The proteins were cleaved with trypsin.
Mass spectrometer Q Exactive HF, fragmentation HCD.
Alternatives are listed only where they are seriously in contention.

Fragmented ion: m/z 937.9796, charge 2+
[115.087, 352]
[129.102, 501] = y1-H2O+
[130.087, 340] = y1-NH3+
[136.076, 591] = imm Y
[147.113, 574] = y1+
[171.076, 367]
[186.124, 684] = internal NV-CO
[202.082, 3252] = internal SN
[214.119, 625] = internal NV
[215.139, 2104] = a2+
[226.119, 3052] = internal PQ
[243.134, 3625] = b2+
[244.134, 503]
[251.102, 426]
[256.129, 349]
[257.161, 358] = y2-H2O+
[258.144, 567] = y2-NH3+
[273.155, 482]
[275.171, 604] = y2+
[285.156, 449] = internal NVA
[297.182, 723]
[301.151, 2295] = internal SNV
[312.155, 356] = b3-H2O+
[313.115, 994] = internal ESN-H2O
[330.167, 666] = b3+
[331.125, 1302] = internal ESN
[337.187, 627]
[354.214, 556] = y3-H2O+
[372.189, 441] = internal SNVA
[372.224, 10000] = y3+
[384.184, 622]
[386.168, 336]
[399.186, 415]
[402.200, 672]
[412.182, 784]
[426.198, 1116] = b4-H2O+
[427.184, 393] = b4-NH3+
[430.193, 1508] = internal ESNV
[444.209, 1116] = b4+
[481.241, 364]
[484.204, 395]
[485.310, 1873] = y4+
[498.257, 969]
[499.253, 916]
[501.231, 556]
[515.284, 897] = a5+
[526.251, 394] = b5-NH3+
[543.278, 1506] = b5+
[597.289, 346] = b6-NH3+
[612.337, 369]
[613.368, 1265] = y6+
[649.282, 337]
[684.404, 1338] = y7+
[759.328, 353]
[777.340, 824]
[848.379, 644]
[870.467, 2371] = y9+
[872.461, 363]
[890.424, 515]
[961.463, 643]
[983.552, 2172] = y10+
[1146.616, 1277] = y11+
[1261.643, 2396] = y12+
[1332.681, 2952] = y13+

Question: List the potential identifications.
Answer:
#1 IESNVAN[Deamidated]YLGEAGALPQK [99%]

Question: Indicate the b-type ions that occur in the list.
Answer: b2, b3, b4 and b5.

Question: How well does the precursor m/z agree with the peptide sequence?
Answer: The mass error is +1.3 ppm, as the calculated m/z is 937.9784.

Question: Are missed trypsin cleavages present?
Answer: It has none.